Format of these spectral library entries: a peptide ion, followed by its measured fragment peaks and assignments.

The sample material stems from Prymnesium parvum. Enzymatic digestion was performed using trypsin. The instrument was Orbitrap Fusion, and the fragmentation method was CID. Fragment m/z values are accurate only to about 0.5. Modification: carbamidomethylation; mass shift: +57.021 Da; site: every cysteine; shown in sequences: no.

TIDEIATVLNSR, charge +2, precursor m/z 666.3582
Peak: 262.12 / 18 y2
Peak: 376.25 / 59 y3
Peak: 459.18 / 22 b4
Peak: 489.32 / 100 y4
Peak: 490.33 / 18 y4 M+1
Peak: 554.30 / 21 b5-H2O
Peak: 559.32 / 10 y10++
Peak: 564.34 / 13
Peak: 571.32 / 42 y5-NH3
Peak: 572.34 / 51 b5
Peak: 573.30 / 9 b5 M+1
Peak: 575.69 / 10
Peak: 588.36 / 26 y5
Peak: 620.29 / 10
Peak: 625.35 / 14 b6-H2O
Peak: 643.39 / 27 b6
Peak: 648.25 / 9
Peak: 649.42 / 9
Peak: 657.34 / 43 precursor-H2O++
Peak: 657.85 / 33
Peak: 689.44 / 61 y6
Peak: 704.87 / 21
Peak: 714.46 / 10
Peak: 744.42 / 9 b7
Peak: 760.51 / 61 y7
Peak: 761.37 / 19 y7 M+1
Peak: 807.36 / 8
Peak: 825.45 / 47 b8-H2O
Peak: 826.44 / 14 b8-H2O M+1
Peak: 843.47 / 28 b8
Peak: 844.37 / 13 b8 M+1
Peak: 873.47 / 9 y8
Peak: 925.97 / 8
Peak: 938.41 / 23
Peak: 956.40 / 11
Peak: 956.75 / 10
Peak: 957.52 / 13
Peak: 1070.61 / 8 b10
Peak: 1117.56 / 21 y10
Peak: 1118.57 / 15 y10 M+1
Confidence in the match: very strong